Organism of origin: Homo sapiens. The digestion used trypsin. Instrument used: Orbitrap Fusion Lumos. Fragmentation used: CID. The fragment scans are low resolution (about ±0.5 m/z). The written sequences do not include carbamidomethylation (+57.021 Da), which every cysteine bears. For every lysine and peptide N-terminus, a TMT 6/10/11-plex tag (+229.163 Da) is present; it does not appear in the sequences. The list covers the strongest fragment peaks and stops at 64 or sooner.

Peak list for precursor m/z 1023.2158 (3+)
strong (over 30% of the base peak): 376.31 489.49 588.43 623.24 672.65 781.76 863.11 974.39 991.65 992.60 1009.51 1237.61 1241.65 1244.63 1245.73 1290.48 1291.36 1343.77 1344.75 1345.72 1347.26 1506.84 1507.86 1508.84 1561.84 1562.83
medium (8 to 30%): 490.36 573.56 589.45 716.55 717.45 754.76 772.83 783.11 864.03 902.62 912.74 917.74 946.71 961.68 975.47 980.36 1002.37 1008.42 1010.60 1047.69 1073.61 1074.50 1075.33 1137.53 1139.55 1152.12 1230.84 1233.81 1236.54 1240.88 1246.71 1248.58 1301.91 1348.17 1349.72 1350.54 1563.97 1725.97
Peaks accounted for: y1 = 376.31 | y2 = 489.49 | b8²⁺ = 573.56 | y3 = 588.43 | y3+i = 589.45 | b4 = 716.55 | y12²⁺ = 781.76 | y13²⁺ = 863.11 | y14²⁺ = 912.74 | y6 = 917.74 | b6 = 991.65 | b6+i = 992.60 | b20²⁺ = 1240.88 | b9 = 1244.63 | y9 = 1248.58 | b21²⁺ = 1290.48 | b10 = 1343.77 | b11 = 1506.84 | y12 = 1561.84
Call: IFLIDCPGVVYPSEDSETDIVLK
Match confidence: 99%
Calculated mass: 3066.6241 Da
Bonds covered: 11 of 22
Protein match: Nucleolar GTP-binding protein 2 (GNL2, Q13823)
Residues: 357-379
Species: Homo sapiens
Precursor neutral mass: 3066.626 Da
Residues the ladder does not order: I1-I4, D5-C6, P7-G8, P12-E14, D15-E17, T18-I20